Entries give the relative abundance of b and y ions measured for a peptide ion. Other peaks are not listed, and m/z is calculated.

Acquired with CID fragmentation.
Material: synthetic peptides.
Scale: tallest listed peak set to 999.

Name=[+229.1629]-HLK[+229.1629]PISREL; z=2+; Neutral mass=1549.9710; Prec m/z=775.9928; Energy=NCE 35
                  mz    RelativeIntensity           annotation
             367.229                  240                   b1
             417.246                   30                   y3
             467.816                   10                 b4++
             480.313                  140                   b2
             504.278                   80                   y4
             524.358                   80                 b5++
             536.340                   30                 y7++
             567.874                   40                 b6++
             592.882                  170                 y8++
             617.362                   70                   y5
             645.924                  230                 b7++
             710.445                  999                 b8++
             714.414                  849                   y6
             837.571                  569                   b3
             934.624                   20                   b4
            1047.708                   50                   b5
            1071.672                  360                   y7
            1134.740                   20                   b6
            1184.756                  340                   y8
//

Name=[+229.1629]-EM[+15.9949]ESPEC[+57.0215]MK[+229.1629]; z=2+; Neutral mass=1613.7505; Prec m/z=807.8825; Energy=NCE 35
                  mz    RelativeIntensity           annotation
             359.213                  310                   b1
             376.276                  290                   y1
             447.225                   20                 y5++
             490.741                   30                 y6++
             506.248                  100                   b2
             507.316                  150                   y2
             635.291                  440                   b3
             667.347                  509                   y3
             722.323                  440                   b4
             796.389                   30                   y4
             893.442                  899                   y5
             948.418                  320                   b6
             980.474                  999                   y6
            1108.449                   90                   b7
            1109.517                  250                   y7
            1239.489                  120                   b8
            1256.552                  270                   y8
//

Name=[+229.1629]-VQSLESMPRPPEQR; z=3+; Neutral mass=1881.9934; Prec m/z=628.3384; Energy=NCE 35
                  mz    RelativeIntensity           annotation
             303.178                  290                   y2
             313.666                   10                 y5++
             329.239                   40                   b1
             440.243                   20                 y7++
             457.297                   30                   b2
             529.273                   20                   y4
             544.329                   60                   b3
             549.280                  430                 y9++
             613.801                   50                y10++
             657.413                   60                   b4
             670.343                   20                y11++
             713.859                   40                y12++
             726.398                   40                b11++
             777.888                  130                y13++
             782.427                   20                   y6
             786.456                  250                   b5
             790.919                  999                b12++
             854.948                   90                b13++
             873.488                   80                   b6
             879.480                   10                   y7
            1004.528                   40                   b7
//

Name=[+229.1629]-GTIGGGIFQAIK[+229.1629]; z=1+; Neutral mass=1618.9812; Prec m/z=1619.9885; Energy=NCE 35
                  mz    RelativeIntensity           annotation
             489.360                   50                   y2
             501.323                   50                   b3
             558.345                   40                   b4
             560.397                   90                   y3
             615.366                   40                   b5
             672.388                  180                   b6
             688.456                   80                   y4
             785.472                  260                   b7
             835.524                  170                   y5
             932.540                  250                   b8
             948.608                   40                   y6
            1005.629                   80                   y7
            1060.599                  719                   b9
            1062.651                  130                   y8
            1119.672                  410                   y9
            1131.636                  949                  b10
            1232.756                  130                  y10
            1244.720                  999                  b11
            1333.804                  130                  y11
//

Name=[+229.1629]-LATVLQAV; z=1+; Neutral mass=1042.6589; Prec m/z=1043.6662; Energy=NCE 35
                  mz    RelativeIntensity           annotation
             343.254                   50                   b1
             414.291                  100                   b2
             515.339                  160                   b3
             614.407                  360                   b4
             727.492                  480                   b5
             855.550                  939                   b6
             926.587                  999                   b7
//

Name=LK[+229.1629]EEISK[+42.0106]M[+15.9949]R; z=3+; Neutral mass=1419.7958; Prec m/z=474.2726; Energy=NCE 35
                  mz    RelativeIntensity           annotation
             175.119                   40                   y1
             236.178                   30                 b2++
             246.634                   10                 y3++
             290.150                  110                 y4++
             300.700                   80                 b3++
             322.154                  160                   y2
             346.692                  240                 y5++
             365.221                  370                 b4++
             411.213                   40                 y6++
             421.763                  380                 b5++
             465.279                  150                 b6++
             492.260                  180                   y3
             550.332                  130                 b7++
             579.292                  999                   y4
             600.392                  140                   b3
             623.849                   50                 b8++
             654.363                   60                 y8++
             692.376                  350                   y5
             729.434                  220                   b4
             821.419                   40                   y6
             842.518                   40                   b5
//

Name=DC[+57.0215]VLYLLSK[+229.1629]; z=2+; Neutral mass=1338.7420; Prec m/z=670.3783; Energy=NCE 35
                  mz    RelativeIntensity           annotation
             276.065                   20                   b2
             375.133                  120                   b3
             376.276                  829                   y1
             463.308                  999                   y2
             488.217                  110                   b4
             532.849                   20                 y7++
             576.392                  490                   y3
             612.865                   10                 y8++
             651.281                  190                   b5
             689.476                  330                   y4
             764.365                  380                   b6
             852.539                  280                   y5
             877.449                  539                   b7
             964.481                  370                   b8
             965.623                  370                   y6
            1064.692                   20                   y7
//

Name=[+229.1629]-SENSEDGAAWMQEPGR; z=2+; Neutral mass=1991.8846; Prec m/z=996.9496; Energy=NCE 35
                  mz    RelativeIntensity           annotation
             317.202                   20                   b1
             329.193                  140                   y3
             446.245                   70                   b2
             458.236                   30                   y4
             560.288                   50                   b3
             586.294                   40                   y5
             647.320                   40                   b4
             717.335                  100                   y6
             774.331                   20                y14++
             776.362                  100                   b5
             838.852                   10                y15++
             891.389                  969                   b6
             903.414                  130                   y7
             948.411                   70                   b7
             974.451                  140                   y8
            1019.448                   90                   b8
            1045.488                   30                   y9
            1090.485                  170                   b9
            1102.510                  999                  y10
            1217.537                  120                  y11
            1276.564                  100                  b10
            1346.579                   40                  y12
            1407.605                   70                  b11
            1433.611                   50                  y13
            1535.663                   60                  b12
            1547.654                  100                  y14
            1664.706                  280                  b13
            1676.697                   30                  y15
            1818.780                   40                  b15
//

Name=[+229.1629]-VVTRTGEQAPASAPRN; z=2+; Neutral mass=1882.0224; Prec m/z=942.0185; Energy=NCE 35
                  mz    RelativeIntensity           annotation
             329.239                   62                   b1
             386.215                   31                   y3
             428.307                   62                   b2
             457.252                   16                   y4
             529.355                   31                   b3
             544.284                   16                   y5
             634.862                   16                b10++
             670.380                   62                b11++
             677.845                   47                y13++
             685.456                   62                   b4
             712.374                   94                   y7
             713.896                  125                b12++
             728.369                   16                y14++
             749.415                   94                b13++
             777.903                   31                y15++
             783.411                   47                   y8
             786.503                   16                   b5
             797.941                   62                b14++
             843.525                   47                   b6
             875.992                  999                b15++
             911.469                  734                   y9
             972.568                  421                   b7
            1040.512                   16                  y10
            1097.533                   62                  y11
            1100.626                   78                   b8
            1171.663                  156                   b9
            1198.581                  109                  y12
            1339.753                   47                  b11
            1426.785                   47                  b12
            1497.822                  172                  b13
//

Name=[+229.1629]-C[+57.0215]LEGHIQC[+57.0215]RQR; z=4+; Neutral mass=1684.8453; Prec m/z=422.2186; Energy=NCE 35
                  mz    RelativeIntensity           annotation
             175.119                   70                   y1
             230.143                   20                 y3++
             303.178                   40                   y2
             310.158                   20                 y4++
             333.175                  380                y7+++
             352.182                  999                y8+++
             374.188                  200                 y5++
             390.201                  440                   b1
             395.196                   60                y9+++
             413.708                  230                 b5++
             430.730                  519                 y6++
             432.891                   20               y10+++
             459.279                   10                   y3
             461.899                   90                b9+++
             470.250                   20                 b6++
             499.259                  360                 y7++
             503.285                  330                   b2
             504.585                  160               b10+++
             527.770                  959                 y8++
             534.279                   40                 b7++
             592.291                  190                 y9++
             632.328                  350                   b3
             648.833                   40                y10++
             689.349                  130                   b4
             747.368                   10                   y5
//

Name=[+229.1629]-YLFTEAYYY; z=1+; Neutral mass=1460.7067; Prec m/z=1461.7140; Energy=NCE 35
                  mz    RelativeIntensity           annotation
             506.318                   70                   b2
             653.386                  120                   b3
             754.434                  110                   b4
             883.476                  400                   b5
             954.513                  669                   b6
            1117.577                  999                   b7
            1280.640                  709                   b8
//

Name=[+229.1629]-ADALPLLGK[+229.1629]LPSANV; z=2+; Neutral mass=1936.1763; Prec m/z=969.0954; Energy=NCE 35
                  mz    RelativeIntensity           annotation
             301.207                  100                   b1
             416.234                  999                   b2
             487.271                  360                   b3
             600.355                  509                   b4
             669.431                  330                 b9++
             697.408                   50                   b5
             725.974                  589                b10++
             774.500                   50                b11++
             810.492                  140                   b6
             818.016                  110                b12++
             818.995                   50                y14++
             853.534                  380                b13++
             910.556                  609                b14++
             923.576                  220                   b7
             957.593                   30                   y7
             980.598                   20                   b8
            1014.615                  300                   y8
            1127.699                  110                   y9
            1240.783                   30                  y10
            1337.835                  709                  y11
            1450.940                  220                  b10
            1521.957                  839                  y13
            1636.984                   80                  y14
//